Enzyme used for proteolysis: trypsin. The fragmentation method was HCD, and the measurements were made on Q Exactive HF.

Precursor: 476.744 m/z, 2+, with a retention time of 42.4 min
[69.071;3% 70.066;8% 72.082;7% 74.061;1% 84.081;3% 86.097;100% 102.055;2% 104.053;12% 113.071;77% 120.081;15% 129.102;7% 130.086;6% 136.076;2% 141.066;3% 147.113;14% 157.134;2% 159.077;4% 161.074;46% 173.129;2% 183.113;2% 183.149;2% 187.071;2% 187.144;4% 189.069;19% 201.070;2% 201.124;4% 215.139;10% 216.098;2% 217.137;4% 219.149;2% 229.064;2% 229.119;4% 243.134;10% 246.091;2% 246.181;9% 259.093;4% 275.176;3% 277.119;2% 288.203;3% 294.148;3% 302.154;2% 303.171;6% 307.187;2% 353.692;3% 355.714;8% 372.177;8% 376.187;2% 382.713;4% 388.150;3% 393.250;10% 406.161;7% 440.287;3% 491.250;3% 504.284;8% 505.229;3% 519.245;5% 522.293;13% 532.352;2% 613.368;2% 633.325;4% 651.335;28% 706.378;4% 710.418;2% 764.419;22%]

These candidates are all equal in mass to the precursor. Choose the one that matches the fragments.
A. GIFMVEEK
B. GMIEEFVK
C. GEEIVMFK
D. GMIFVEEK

GMIEEFVK, labeled B. Matching b and y ions: 1 for A, 9 for B, 2 for C and 6 for D.

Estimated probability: 99%
Annotated peaks: V immonium (72.082), K-NH3 immonium (84.081), L/I immonium (86.097), E immonium (102.055), M immonium (104.053), F immonium (120.081), y1-H2O (129.102), y1-NH3 (130.086), y1 (147.113), a2 (161.074), b2 (189.069), internal IE-CO (215.139), internal IE (243.134), y2 (246.181), internal EE (259.093), internal EF (277.119), b3 (302.154), internal IEE (372.177), internal EFV (376.187), y6^2 (382.713), internal EEF-H2O (388.150), y3 (393.250), internal EEF (406.161), y4-H2O (504.284), internal EEFV (505.229), internal IEEF (519.245), y4 (522.293), y5-H2O (633.325), y5 (651.335), y6 (764.419)